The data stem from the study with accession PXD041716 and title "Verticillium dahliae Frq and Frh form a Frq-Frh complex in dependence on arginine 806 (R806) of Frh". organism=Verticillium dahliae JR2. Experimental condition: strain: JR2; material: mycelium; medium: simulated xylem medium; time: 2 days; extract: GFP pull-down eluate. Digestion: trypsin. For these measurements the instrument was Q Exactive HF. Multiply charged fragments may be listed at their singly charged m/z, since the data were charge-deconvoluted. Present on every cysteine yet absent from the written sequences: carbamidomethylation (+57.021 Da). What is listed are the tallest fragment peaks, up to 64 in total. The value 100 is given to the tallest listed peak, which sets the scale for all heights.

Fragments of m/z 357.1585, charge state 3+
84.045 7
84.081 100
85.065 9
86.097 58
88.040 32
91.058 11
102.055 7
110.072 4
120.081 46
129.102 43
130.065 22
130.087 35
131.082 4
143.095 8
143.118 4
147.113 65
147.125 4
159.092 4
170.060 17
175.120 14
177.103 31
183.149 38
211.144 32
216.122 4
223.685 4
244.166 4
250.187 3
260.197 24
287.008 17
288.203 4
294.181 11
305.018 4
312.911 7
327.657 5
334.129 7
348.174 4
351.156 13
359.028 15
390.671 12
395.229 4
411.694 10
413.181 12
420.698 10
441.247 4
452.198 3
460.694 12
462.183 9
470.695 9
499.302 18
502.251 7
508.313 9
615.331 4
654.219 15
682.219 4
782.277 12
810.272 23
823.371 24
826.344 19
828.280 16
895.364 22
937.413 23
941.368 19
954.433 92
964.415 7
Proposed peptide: DNWVEQLK with a calcium ion in place of two protons (+37.947 Da); the site is not settled
Probability: 0.90
Observed mass: 1068.454 Da
Ion assignments:
84.045 → imm(Q-17)
84.081 → imm(K-17)
86.097 → imm(L/I)
88.040 → a1
129.102 → y1-18
130.087 → y1-17
147.113 → y1
159.092 → imm(W)
260.197 → y2
327.657 → y5^2+
351.156 → prec-18^3+
411.694 → y6-18^2+
420.698 → y6^2+
654.219 → a5
682.219 → b5
782.277 → a6
810.272 → b6
823.371 → y6-17
937.413 → y7-17
954.433 → y7